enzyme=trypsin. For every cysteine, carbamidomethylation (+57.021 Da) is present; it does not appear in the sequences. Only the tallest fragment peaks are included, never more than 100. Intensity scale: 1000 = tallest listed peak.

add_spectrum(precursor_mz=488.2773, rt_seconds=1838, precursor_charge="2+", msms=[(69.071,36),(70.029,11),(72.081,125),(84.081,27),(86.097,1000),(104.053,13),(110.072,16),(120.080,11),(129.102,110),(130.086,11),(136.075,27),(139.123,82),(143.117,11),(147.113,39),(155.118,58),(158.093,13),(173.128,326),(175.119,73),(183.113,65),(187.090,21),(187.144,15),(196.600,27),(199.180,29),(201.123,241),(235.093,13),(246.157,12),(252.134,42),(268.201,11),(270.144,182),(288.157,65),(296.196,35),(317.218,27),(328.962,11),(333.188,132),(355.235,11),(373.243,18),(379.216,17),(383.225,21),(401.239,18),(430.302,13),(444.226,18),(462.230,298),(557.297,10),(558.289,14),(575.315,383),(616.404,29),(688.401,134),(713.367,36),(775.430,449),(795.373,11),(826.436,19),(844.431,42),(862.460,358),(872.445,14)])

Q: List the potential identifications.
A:
  ISSLLESAR (prob. 99%)

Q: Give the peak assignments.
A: 86.097 [immonium L/I], 158.093 [y1-17], 173.128 [a2], 175.119 [y1], 183.113 [b2-18], 201.123 [b2], 246.157 [y2], 270.144 [b3-18], 288.157 [b3], 333.188 [y3], 373.243 [a4], 379.216 [y7-18(2+)], 383.225 [b4-18], 401.239 [b4], 462.230 [y4], 558.289 [y5-17], 575.315 [y5], 688.401 [y6], 775.430 [y7], 862.460 [y8]

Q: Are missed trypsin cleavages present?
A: There are none.

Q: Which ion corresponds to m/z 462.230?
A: m/z: 462.230 | Ion: y4 | Description: the last 4 residues (ESAR), charge 1+

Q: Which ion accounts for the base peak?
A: m/z: 86.097 | Ion: immonium L/I | Description: the immonium ion of leucine or isoleucine

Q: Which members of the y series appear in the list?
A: y1, y2, y3, y4, y5, y6, y7 and y8.